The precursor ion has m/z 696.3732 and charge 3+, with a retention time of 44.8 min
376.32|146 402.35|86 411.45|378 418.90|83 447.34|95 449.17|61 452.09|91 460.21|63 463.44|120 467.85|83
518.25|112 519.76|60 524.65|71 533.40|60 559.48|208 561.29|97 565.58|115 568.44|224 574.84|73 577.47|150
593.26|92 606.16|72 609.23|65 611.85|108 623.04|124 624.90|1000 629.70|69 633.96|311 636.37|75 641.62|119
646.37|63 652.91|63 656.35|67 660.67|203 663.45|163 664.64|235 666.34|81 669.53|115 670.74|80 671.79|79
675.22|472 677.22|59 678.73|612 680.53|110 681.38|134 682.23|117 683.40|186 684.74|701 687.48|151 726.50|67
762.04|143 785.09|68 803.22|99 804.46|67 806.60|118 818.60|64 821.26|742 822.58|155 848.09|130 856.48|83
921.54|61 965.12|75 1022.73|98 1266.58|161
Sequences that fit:
  (tmt)-ILHENTQTDK(ac)ALYNR, 99%
Calculated mass: 2086.1010 Da | Error: -1.5 ppm | Explained intensity: 11% | From protein: Monofunctional C1-tetrahydrofolate synthase, mitochondrial (MTHFD1L, Q6UB35) | Protein positions: 507-521 | Protein's organism: Homo sapiens
Interpreted peaks:
- y11²⁺, 683.40
- b11²⁺, 762.04
- b9²⁺, 641.62
- y6, 806.60
- b3, 593.26
- y3, 452.09
- b5²⁺, 418.90
- y5, 636.37
- b8-H2O²⁺, 574.84
- b10²⁺, 726.50
- y7, 921.54
- b7²⁺, 533.40

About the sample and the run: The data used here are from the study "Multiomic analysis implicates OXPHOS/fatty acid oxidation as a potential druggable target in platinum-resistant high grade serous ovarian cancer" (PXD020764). Origin (species): Homo sapiens. Sample details: material: cells; health: high grade serous ovarian cancer; extract: acetyl-lysine peptide enrichment (acetylome); multiplexed conditions: cell line pairs (platinum-sensitive and resistant), carboplatin 8 h, 24 h or vehicle, plus bridge channel. The enzyme used for digestion was trypsin. Acquired on Orbitrap Fusion with CID. Low-resolution MS/MS; allow 0.5 m/z on fragment masses.